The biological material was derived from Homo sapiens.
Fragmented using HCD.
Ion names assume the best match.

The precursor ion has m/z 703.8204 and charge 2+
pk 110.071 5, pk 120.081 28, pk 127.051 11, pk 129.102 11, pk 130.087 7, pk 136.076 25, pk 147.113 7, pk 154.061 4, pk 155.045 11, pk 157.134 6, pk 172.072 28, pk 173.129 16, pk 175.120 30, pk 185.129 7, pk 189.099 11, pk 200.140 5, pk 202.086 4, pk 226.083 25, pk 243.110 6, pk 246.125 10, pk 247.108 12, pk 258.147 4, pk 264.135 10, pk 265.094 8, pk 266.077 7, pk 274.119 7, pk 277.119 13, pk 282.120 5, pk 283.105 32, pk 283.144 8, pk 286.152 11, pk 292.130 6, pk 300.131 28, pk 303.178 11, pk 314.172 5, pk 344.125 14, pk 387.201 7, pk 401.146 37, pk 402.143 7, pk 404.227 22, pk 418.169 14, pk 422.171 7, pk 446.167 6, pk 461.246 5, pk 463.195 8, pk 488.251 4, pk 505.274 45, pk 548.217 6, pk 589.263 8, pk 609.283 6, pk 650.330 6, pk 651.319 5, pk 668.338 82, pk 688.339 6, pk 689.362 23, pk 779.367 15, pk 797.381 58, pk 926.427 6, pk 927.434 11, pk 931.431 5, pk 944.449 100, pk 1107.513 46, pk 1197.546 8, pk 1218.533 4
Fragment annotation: y1 175.120, y2 303.178, y3 404.227, y4 505.274, y5 668.338, y6 797.381, y7 944.449, y8 1107.513, b2 172.072, b3 300.131, b4 463.195, y2-NH3 286.152, y3-NH3 387.201, y4-NH3 488.251, y5-H2O 650.330, y6-H2O 779.367, y9-H2O²⁺ 609.283, b2-H2O 154.061, b2-NH3 155.045, b3-H2O 282.120, b3-NH3 283.105, b4-NH3 446.167, NQ internal 243.110, QY-CO internal 264.135, FE internal 277.119, QY internal 292.130, F immonium 120.081, Y immonium 136.076
Best hit: GNQYFEYTTQR, 0.99
Formula: C62H87N17O21
Calculated mass: 1405.6262 Da
Mass error: +0.0 ppm
Explained intensity: 66%
Bond coverage: 9 of 10
Protein: Polypeptide N-acetylgalactosaminyltransferase 6 (GALNT6, Q8NCL4)
Position in protein: 532-542
Measured neutral mass: 1405.626 Da